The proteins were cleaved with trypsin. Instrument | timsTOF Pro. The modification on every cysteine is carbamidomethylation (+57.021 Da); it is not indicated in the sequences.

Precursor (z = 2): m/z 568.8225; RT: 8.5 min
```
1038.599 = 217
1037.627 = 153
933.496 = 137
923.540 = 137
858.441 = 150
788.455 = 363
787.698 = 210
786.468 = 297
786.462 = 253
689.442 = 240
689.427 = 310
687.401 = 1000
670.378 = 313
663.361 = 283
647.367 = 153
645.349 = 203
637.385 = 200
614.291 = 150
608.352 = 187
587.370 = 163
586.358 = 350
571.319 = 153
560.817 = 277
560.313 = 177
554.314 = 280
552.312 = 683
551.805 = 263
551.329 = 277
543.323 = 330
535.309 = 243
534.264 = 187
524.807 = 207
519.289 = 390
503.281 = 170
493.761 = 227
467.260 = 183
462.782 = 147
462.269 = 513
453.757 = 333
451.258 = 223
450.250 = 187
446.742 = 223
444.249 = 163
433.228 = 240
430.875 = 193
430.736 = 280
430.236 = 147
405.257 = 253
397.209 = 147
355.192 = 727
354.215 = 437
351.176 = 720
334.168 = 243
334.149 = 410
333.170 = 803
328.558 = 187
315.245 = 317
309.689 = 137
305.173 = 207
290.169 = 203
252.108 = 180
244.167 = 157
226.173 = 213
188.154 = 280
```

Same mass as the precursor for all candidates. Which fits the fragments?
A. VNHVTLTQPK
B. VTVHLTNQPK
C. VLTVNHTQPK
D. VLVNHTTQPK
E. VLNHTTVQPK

Candidate A. In terms of matched b and y ions, the counts are 9 for A, 2 for B, 2 for C, 2 for D and 2 for E.

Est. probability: 99%
Peak labels: 244.167 [y2]; 586.358 [y5]; 687.401 [y6]; 786.468 [y7]; 923.540 [y8]; 462.269 [y8++]; 519.289 [y9++]; 351.176 [b3]; 450.250 [b4]; 354.215 [y3-H2O]; 355.192 [y3-NH3]; 670.378 [y6-NH3]; 453.757 [y8-NH3++]; 333.170 [b3-H2O]; 334.149 [b3-NH3]; 433.228 [b4-NH3]; 534.264 [b5-NH3]; 560.313 [precursor-NH3++]